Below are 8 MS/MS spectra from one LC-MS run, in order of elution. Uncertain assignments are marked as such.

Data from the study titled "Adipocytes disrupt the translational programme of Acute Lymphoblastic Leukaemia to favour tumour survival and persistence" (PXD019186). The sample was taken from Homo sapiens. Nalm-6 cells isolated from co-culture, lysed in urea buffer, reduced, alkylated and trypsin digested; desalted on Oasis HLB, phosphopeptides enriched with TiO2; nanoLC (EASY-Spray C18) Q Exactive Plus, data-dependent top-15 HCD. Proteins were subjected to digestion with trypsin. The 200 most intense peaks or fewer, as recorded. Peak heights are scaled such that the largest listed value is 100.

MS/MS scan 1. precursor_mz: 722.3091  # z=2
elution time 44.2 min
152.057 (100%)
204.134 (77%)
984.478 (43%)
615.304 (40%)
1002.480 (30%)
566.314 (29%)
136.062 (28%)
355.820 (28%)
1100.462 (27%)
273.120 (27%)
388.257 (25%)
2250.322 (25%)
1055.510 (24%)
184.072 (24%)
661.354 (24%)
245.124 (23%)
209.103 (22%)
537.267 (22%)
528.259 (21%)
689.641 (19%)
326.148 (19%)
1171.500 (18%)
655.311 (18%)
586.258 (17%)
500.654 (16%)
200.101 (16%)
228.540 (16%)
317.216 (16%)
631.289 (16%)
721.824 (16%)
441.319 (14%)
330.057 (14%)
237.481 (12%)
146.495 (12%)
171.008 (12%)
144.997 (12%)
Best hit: GSGAAGSS(ph)QTGDALGK [0.45]; or GSGAAGS(ph)SQTGDALGK [0.45]
Positional isomers that this scan does not fully resolve.
Source protein: Transcription factor 4 (TCF4, P15884); Location: 311-326; Taxon: Homo sapiens
Explained peaks for the leading candidate: 204.134 -> y2, 317.216 -> y3, 388.257 -> y4, 661.354 -> y7, 1100.462 -> y11, 1171.500 -> y12, 586.258 -> y12++, 273.120 -> b4, 1002.480 -> y11-H3PO4, 537.267 -> y12-H3PO4++, 184.072 -> b3-H2O, 326.148 -> b5-H2O, 245.124 -> a4

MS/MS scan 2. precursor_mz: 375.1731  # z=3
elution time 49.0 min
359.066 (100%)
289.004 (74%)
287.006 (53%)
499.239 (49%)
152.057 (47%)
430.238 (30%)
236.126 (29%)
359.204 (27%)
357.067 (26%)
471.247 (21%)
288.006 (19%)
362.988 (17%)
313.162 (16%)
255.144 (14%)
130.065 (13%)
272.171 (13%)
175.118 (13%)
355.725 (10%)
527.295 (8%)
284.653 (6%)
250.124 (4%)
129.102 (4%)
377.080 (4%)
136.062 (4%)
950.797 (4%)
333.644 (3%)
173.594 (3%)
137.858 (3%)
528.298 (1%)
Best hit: SRS(ph)WPASPR [0.55]; or S(ph)RSWPASPR [0.40]
Positional isomers that this scan does not fully resolve.
Source protein: Prostate tumor-overexpressed gene 1 protein (PTOV1, Q86YD1); Location: 34-42; Taxon: Homo sapiens
Explained peaks for the leading candidate: 175.118 -> y1, 272.171 -> y2, 359.204 -> y3, 430.238 -> y4, 527.295 -> y5, 255.144 -> y2-NH3, 313.162 -> b3-H3PO4, 499.239 -> b4-H3PO4, 250.124 -> b4-H3PO4++, 528.298 -> y5 isotope

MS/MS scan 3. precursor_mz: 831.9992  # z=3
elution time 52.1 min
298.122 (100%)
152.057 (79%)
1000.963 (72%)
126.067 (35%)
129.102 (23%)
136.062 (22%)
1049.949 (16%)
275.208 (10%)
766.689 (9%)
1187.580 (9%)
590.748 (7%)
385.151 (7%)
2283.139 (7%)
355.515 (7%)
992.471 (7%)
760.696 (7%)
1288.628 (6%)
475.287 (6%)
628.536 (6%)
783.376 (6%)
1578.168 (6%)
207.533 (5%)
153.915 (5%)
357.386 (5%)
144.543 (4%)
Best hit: S(ph)PMSTNSSVHTGS(ph)DVEQDAEKK [0.20]; or S(ph)PMSTNSS(ph)VHTGSDVEQDAEKK [0.10]; or S(ph)PMSTNS(ph)SVHTGSDVEQDAEKK [0.10]; or S(ph)PMSTNSSVHT(ph)GSDVEQDAEKK [0.10]
Positional isomers that this scan does not fully resolve.
Explained peaks for the leading candidate: 275.208 -> y2, 475.287 -> y4, 1049.949 -> y19++, 129.102 -> y1-H2O, 1000.963 -> y19-H3PO4++, 298.122 -> b3-H3PO4, 385.151 -> b4-H3PO4

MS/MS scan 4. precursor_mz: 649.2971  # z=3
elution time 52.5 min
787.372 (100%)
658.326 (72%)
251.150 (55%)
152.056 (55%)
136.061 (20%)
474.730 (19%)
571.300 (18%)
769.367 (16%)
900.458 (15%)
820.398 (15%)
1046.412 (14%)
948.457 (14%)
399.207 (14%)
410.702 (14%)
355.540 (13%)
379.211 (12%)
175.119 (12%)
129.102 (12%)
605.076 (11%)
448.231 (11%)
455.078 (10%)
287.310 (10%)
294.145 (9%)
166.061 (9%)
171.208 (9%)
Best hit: LHQLSGS(ph)DQLESTAHSR [0.55]; or LHQLS(ph)GSDQLESTAHSR [0.40]
Positional isomers that this scan does not fully resolve.
Source protein: C-Jun-amino-terminal kinase-interacting protein 4 (SPAG9, O60271); Location: 179-195; Taxon: Homo sapiens
Explained peaks for the leading candidate: 175.119 -> y1, 399.207 -> y3, 571.300 -> y5, 658.326 -> y6, 787.372 -> y7, 900.458 -> y8, 251.150 -> b2, 379.211 -> b3, 1046.412 -> b9, 769.367 -> y7-H2O, 820.398 -> b8-H3PO4, 410.702 -> b8-H3PO4++, 948.457 -> b9-H3PO4, 474.730 -> b9-H3PO4++

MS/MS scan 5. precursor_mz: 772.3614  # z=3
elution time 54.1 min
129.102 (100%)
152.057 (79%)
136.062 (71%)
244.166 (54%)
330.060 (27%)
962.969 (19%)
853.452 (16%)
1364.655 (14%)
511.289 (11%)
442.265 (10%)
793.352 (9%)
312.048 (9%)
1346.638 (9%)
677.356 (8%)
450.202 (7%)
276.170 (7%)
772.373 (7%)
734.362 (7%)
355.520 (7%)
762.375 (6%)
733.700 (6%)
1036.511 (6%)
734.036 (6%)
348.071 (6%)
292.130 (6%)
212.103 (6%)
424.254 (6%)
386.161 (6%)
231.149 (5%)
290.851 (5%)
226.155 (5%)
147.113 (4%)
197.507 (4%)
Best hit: KFSGFSAKPNNSGEAPSS(ph)PTPK [0.65]; or KFSGFSAKPNNSGEAPSSPT(ph)PK [0.15]; or KFSGFSAKPNNSGEAPS(ph)SPTPK [0.10]
Positional isomers that this scan does not fully resolve.
Source protein: DNA ligase 3 (LIG3, P49916); Location: 225-246; Taxon: Homo sapiens
Explained peaks for the leading candidate: 147.113 -> y1, 244.166 -> y2, 442.265 -> y4, 793.352 -> y7, 276.170 -> b2, 853.452 -> b8, 129.102 -> y1-H2O, 226.155 -> y2-H2O, 424.254 -> y4-H2O, 511.289 -> y5-H3PO4, 1364.655 -> y14-H3PO4, 292.130 -> internal FSG

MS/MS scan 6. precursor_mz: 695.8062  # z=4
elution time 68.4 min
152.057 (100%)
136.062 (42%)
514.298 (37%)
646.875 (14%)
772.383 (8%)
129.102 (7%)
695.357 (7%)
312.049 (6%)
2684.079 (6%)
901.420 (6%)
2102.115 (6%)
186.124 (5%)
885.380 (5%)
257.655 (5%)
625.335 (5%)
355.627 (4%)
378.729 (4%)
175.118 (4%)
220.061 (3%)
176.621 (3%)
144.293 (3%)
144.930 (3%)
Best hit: VS(ph)MGKPDPLRDSGTDDQEEEPLER [0.30]; or VSMGKPDPLRDS(ph)GTDDQEEEPLER [0.20]; or VSMGKPDPLRDSGT(ph)DDQEEEPLER [0.10]
Positional isomers that this scan does not fully resolve.
Explained peaks for the leading candidate: 175.118 -> y1, 514.298 -> y4, 257.655 -> y4++, 772.383 -> y6, 901.420 -> y7, 625.335 -> y5-H2O

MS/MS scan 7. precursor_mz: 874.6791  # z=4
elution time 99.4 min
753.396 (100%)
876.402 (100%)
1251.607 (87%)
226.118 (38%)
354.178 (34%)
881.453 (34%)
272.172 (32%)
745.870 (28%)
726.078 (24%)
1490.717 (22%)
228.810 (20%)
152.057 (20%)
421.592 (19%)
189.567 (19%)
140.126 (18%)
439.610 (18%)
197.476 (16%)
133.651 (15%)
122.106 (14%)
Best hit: (pyro)-QT(ph)PTPPTTQLPQQVQPSLPAAPSADQPQQQPR [0.25]; or (pyro)-QTPT(ph)PPTTQLPQQVQPSLPAAPSADQPQQQPR [0.20]
Positional isomers that this scan does not fully resolve.
Explained peaks for the leading candidate: 272.172 -> y2, 753.396 -> y6, 881.453 -> y7, 1251.607 -> y11, 1490.717 -> y14, 745.870 -> y14++, 226.118 -> internal PQ, 354.178 -> internal PQQ

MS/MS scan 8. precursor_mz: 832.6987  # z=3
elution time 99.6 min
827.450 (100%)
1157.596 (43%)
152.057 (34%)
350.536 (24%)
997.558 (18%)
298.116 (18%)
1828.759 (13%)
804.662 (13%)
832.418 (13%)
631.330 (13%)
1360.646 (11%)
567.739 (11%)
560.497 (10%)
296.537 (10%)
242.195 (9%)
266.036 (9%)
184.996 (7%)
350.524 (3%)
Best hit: NNS(ph)YTC(cam)YTAAIC(cam)GLPVHATFR [0.45]; or NNSYTC(cam)Y(ph)TAAIC(cam)GLPVHATFR [0.15]; or NNSYTC(cam)YT(ph)AAIC(cam)GLPVHATFR [0.10]; or NNSY(ph)TC(cam)YTAAIC(cam)GLPVHATFR [0.10]
Positional isomers that this scan does not fully resolve.
Explained peaks for the leading candidate: 631.330 -> y5, 827.450 -> y7, 997.558 -> y9, 1157.596 -> y10, 298.116 -> b3-H3PO4